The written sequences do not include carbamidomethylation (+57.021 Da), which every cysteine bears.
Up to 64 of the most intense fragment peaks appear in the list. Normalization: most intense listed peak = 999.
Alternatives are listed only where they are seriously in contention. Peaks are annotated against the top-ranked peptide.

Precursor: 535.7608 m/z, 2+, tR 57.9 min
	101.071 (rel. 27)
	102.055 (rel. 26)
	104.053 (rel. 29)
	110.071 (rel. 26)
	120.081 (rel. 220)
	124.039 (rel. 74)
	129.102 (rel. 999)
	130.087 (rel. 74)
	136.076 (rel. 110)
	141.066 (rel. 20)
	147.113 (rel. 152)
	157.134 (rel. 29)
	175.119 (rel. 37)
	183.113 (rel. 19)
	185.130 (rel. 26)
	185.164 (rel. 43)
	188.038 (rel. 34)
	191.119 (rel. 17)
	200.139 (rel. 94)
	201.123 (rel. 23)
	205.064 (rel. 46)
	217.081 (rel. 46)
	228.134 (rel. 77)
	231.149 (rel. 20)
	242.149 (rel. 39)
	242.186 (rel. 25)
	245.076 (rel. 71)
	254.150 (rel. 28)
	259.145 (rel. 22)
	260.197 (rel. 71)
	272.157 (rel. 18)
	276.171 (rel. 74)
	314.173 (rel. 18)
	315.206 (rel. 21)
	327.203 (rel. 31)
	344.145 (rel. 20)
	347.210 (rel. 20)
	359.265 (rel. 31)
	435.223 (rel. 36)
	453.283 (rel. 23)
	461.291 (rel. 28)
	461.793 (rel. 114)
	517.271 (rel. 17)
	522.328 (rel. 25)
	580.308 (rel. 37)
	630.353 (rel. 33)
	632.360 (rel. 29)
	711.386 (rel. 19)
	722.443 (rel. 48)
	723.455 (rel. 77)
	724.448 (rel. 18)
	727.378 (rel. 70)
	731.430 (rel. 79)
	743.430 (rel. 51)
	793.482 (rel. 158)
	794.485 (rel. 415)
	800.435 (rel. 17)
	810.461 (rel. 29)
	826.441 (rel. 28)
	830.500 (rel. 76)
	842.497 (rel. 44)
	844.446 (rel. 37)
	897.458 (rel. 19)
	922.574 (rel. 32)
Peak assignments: y1-H2O at 129.10, immonium F at 120.08, y1 at 147.11, immonium Y at 136.08, y2-H2O at 200.14, y1-NH3 at 130.09, b2 at 245.08, y7 at 727.38, a2 at 217.08, y6 at 580.31, y4-NH3 at 435.22, y8 at 826.44, immonium E at 102.06, y2-NH3 at 201.12, b3 at 344.15, y3-NH3 at 272.16
Call: DEVFAGYAAK
Confidence: 0.90
Intensity explained: 47%
Probably mixed in: FKASIYVLK (2+), giving y2 at 260.20, b2 at 276.17, b3 at 347.21, y3 at 359.27, y4 at 522.33, y6 at 722.44, y7 at 793.48

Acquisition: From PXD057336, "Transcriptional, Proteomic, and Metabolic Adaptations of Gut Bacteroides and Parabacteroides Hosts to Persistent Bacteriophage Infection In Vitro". Proteins were cut into peptides with trypsin. Run on Orbitrap Exploris 480, fragmented with HCD.